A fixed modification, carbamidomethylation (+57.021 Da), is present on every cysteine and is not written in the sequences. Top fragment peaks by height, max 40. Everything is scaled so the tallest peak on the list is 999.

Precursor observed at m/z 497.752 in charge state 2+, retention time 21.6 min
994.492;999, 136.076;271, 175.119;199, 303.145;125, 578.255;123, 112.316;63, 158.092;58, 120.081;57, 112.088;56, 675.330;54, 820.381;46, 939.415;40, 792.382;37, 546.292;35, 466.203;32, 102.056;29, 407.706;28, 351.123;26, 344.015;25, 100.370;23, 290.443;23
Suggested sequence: YREELER, high
Share of listed intensity explained: 86%; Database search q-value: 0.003; Source protein: Ribonuclease Y (rny, S6A3K1); Location: 129-135; Neutral mass: 993.489 Da
Fragment assignments: 175.119 [y1]; 546.292 [y4]; 675.330 [y5]; 578.255 [b4]; 820.381 [b6]; 158.092 [y1-17]; 407.706 [y6-17^2+]; 303.145 [b2-17]; 994.492 [parent]; 102.056 [E immonium]; 112.088 [R-17 immonium]; 136.076 [Y immonium]

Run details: Proteins were subjected to digestion with trypsin. Instrument | Q Exactive.